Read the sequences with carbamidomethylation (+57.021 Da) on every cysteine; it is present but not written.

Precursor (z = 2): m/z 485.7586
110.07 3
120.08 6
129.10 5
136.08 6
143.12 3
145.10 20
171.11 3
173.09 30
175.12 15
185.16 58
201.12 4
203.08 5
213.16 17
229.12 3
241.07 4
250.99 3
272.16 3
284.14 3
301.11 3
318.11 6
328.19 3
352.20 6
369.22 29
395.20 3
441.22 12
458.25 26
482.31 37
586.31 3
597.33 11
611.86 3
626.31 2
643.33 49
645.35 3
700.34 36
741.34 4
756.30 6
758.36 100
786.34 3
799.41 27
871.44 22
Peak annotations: y_1 +R 175.12, y_3 +PW 458.25, y_4 +Q 586.31, y_5 +G 643.33, y_6 +D 758.36, y_7 +L 871.44, b_2 +VL 213.16, b_3 +D 328.19, y_3-NH3 441.22, y_5-NH3 626.31, y_6-NH3 741.34, a_2 185.16, int(LD-CO) 201.12, int(LD) 229.12, int(PW) 284.14, int(DGQ) 301.11
Candidates, best first:
1) VLDGQPWR: 0.99
Mods: none | Precursor mass error: -0.6 ppm | Bonds covered: 6 of 7 | Observed mass: 969.503 Da

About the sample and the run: The origin of the sample is Homo sapiens. How were the ions fragmented? By HCD.